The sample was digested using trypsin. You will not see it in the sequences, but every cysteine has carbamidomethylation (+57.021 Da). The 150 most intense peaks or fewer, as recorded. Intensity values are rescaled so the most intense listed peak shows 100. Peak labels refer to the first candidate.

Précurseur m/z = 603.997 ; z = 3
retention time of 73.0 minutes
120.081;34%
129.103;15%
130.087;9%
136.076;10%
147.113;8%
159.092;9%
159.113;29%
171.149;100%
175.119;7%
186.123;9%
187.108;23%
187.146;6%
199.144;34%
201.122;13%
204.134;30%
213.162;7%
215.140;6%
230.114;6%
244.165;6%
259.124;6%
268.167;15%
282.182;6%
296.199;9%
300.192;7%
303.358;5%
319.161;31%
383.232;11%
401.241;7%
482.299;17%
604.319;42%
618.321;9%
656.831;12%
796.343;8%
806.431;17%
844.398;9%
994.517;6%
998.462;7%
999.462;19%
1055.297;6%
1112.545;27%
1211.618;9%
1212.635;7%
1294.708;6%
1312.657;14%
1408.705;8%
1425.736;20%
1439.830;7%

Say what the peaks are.
147.11 y1+ +K, 204.13 y2+ +G, 319.16 y3+ +N(deam), 618.32 y5+ +WL, 999.46 y8+ +HQ(deam)D, 1112.55 y9+ +L, 1211.62 y10+ +V, 1312.66 y11+ +T, 656.83 y11++, 1425.74 y12+ +L, 806.43 y14++ +SV, 199.14 b2+ +VV, 129.10 y1-H2O+, 130.09 y1-NH3+, 186.12 y2-H2O+, 187.11 y2-NH3+, 844.40 y7-H2O+, 1408.71 y12-NH3+, 268.17 b3-H2O+, 171.15 a2+, 187.15 int LT-CO, 201.12 int TV, 213.16 int VL, 215.14 int LT, 282.18 int SVL-H2O, 300.19 int SVL, 401.24 int SVLT, 159.09 immonium W

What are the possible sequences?
VVSVLTVLHQ(deam)DWLN(deam)GK
P(correct): 95%

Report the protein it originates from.
Immunoglobulin gamma-1 heavy chain (P0DOX5), residues 304 to 319; the same sequence is also encoded elsewhere (other genes: 3).